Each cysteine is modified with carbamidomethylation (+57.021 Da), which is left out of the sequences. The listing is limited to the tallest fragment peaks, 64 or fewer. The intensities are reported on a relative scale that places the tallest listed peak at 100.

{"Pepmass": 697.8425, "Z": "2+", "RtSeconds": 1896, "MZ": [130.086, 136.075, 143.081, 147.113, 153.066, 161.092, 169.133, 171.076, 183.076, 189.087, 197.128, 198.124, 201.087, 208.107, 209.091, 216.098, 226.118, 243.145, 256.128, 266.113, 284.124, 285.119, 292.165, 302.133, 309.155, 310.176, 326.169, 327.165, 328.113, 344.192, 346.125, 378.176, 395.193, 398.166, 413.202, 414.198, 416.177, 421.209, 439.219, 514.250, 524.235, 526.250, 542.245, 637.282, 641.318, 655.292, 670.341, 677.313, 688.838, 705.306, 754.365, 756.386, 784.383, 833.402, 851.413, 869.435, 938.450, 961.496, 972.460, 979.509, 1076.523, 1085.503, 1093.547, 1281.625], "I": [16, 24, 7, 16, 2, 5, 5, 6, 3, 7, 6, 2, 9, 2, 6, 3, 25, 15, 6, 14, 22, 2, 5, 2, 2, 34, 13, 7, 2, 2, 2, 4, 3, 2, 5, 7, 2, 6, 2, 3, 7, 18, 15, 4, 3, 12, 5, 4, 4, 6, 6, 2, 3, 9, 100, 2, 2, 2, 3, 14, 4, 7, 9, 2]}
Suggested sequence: [Acetyl]-ASTNKPVESEYK, probability 99%
Modifications: acetylation on the N-terminus
Molecular formula: C60H95N15O23
Theoretical neutral mass: 1393.6725 Da
Precursor mass error: -1.5 ppm
Explained intensity: 79%
Bonds covered: 11 of 11
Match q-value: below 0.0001
Precursor neutral mass: 1393.670 Da
Assigned peaks: 147.113 y1 +K, 310.176 y2 +Y, 439.219 y3 +E, 526.250 y4 +S, 655.292 y5 +E, 754.365 y6 +V, 851.413 y7 +P, 979.509 y8 +K, 1093.547 y9 +N, 1281.625 y11 +ST, 201.087 b2 +[Acetyl]-AS, 302.133 b3 +T, 416.177 b4 +N, 641.318 b6 +KP, 869.435 b8 +VE, 1085.503 b10 +SE, 130.086 y1-NH3, 292.165 y2-H2O, 421.209 y3-H2O, 637.282 y5-H2O, 833.402 y7-H2O, 961.496 y8-H2O, 1076.523 y9-NH3, 183.076 b2-H2O, 284.124 b3-H2O, 398.166 b4-H2O, 938.450 b9-H2O, 688.838 precursor-H2O++, 161.092 ST-CO internal, 169.133 PV-CO internal, 171.076 ST-H2O internal, 189.087 ST internal, 197.128 PV internal, 216.098 TN internal, 243.145 NK internal, 326.169 PVE internal, 328.113 ESE-H2O internal, 344.192 TNK internal, 346.125 ESE internal, 413.202 PVES internal, 542.245 PVESE internal, 705.306 PVESEY internal, 136.075 immonium Y

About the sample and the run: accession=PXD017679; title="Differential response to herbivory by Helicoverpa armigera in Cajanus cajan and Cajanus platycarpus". The sample analysed here came from Cajanus cajan. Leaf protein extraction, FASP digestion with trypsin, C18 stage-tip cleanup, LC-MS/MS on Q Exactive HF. Experimental condition: material: leaf. Protein digestion was performed with trypsin. For these measurements the instrument was Q Exactive HF.